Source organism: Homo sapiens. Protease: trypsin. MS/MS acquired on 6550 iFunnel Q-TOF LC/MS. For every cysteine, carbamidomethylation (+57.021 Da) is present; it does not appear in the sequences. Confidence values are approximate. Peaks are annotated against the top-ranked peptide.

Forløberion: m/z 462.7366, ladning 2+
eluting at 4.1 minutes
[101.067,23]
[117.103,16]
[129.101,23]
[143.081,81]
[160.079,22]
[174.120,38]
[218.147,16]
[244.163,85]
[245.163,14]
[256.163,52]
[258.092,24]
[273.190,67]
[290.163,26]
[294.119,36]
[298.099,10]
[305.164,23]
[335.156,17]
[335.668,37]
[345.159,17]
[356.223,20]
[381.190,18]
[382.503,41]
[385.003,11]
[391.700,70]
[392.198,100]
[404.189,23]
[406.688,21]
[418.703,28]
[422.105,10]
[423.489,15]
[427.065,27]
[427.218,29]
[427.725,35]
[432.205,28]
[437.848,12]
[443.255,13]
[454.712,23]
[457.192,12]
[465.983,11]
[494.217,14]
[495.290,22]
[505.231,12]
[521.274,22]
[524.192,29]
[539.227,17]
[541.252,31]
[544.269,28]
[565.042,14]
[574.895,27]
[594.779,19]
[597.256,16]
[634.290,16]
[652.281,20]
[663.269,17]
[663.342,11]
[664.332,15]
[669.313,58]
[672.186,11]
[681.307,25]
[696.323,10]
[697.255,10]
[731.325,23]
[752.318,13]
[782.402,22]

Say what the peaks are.
y2 = 244.163 | y3 = 404.189 | y4 = 541.252 | y5 = 669.313 | y5++ = 335.156 | y6 = 782.402 | y6++ = 391.700 | y7++ = 427.218 | b2 = 143.081 | b3 = 256.163 | b5 = 521.274 | b6 = 681.307 | y1-H2O = 129.101 | y5-NH3 = 652.281 | y7-NH3++ = 418.703

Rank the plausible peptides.
AALQHCPK
Estimated confidence: 0.99